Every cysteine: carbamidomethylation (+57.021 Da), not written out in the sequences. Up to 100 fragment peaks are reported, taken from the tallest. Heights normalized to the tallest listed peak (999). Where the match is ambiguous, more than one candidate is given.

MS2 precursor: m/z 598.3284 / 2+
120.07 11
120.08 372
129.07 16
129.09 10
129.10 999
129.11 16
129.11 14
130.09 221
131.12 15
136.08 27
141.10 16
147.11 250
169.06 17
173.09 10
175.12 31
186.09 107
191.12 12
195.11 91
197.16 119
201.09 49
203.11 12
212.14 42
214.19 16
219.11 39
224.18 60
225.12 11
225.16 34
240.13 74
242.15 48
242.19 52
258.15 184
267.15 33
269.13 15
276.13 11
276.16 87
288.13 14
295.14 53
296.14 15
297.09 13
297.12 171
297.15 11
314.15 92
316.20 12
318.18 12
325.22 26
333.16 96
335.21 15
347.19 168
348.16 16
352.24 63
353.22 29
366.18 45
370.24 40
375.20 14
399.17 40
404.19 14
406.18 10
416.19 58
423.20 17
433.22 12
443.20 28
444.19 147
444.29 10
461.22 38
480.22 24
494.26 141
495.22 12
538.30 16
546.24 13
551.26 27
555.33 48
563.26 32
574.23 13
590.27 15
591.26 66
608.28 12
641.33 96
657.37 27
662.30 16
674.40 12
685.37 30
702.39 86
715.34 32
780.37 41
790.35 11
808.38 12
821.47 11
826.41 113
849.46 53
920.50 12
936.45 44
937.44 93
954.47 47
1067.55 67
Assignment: KLQGQFFAEK
Conf.: almost certain
Theoretical neutral mass: 1194.6397 Da
Mass error: +2.1 ppm
Backbone bonds with an ion: 8 of 9
Protein: Pyruvate, phosphate dikinase (TDE_0844, Q73PF5)
Position in protein: 254-263
Neutral mass: 1194.642 Da
Residues whose order the peaks leave open: G4-Q5
Peak annotations: 147.11 (y1), 276.16 (y2), 347.19 (y3), 494.26 (y4), 641.33 (y5), 826.41 (y7), 954.47 (y8), 1067.55 (y9), 242.19 (b2), 370.24 (b3), 555.33 (b5), 702.39 (b6), 849.46 (b7), 920.50 (b8), 129.10 (y1-H2O), 130.09 (y1-NH3), 258.15 (y2-H2O), 936.45 (y8-H2O), 937.44 (y8-NH3), 224.18 (b2-H2O), 225.16 (b2-NH3), 352.24 (b3-H2O), 353.22 (b3-NH3), 538.30 (b5-NH3), 685.37 (b6-NH3), 214.19 (a2), 674.40 (a6), 173.09 (AE-CO internal), 186.09 (QG internal), 191.12 (FA-CO internal), 201.09 (AE internal), 219.11 (FA internal), 242.15 (LQ internal), 267.15 (FF-CO internal), 295.14 (FF internal), 314.15 (QGQ internal), 333.16 (GQF internal), 348.16 (FAE internal), 366.18 (FFA internal), 423.20 (QFF internal), 461.22 (QGQF internal), 480.22 (GQFF internal), 495.22 (FFAE internal), 120.08 (immonium F)

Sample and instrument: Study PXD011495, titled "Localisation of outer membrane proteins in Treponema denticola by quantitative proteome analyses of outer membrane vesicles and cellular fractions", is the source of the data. The sample under study is from Treponema denticola ATCC 35405. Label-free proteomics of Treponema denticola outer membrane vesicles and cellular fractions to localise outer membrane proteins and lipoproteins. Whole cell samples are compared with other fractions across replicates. Digestion was done with trypsin. Precursors were fragmented using HCD; instrument: Q Exactive.